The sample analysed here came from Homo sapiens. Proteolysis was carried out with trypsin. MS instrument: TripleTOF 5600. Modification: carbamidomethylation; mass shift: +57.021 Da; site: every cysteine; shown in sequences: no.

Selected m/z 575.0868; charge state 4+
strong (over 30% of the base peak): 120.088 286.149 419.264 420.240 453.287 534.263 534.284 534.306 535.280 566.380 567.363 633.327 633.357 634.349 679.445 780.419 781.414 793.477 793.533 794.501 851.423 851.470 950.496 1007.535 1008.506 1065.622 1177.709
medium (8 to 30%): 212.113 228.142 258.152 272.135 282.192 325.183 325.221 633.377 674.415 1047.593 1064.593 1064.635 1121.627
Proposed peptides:
#1 KPNLILNVDGLIGVAFVDMLR (confidence 90%)
Chemical formula: C105H177N27O28S; Matched intensity: 28%; Bonds covered: 9 of 20; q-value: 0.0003; Source protein: ATP-citrate synthase (ACLY, P53396); Protein positions: 1018-1038; Protein's organism: Homo sapiens; Neutral mass: 2296.318 Da
Fragment annotation:
  325.183 internal-PNL
  453.287 b4+
  534.263 y4+
  633.327 y5+
  674.415 b13++
  679.445 b6+
  780.419 y6+
  950.496 y8+
  1007.535 y9+
  1047.593 b10-NH3+
  1064.593 b10+
  1177.709 b11+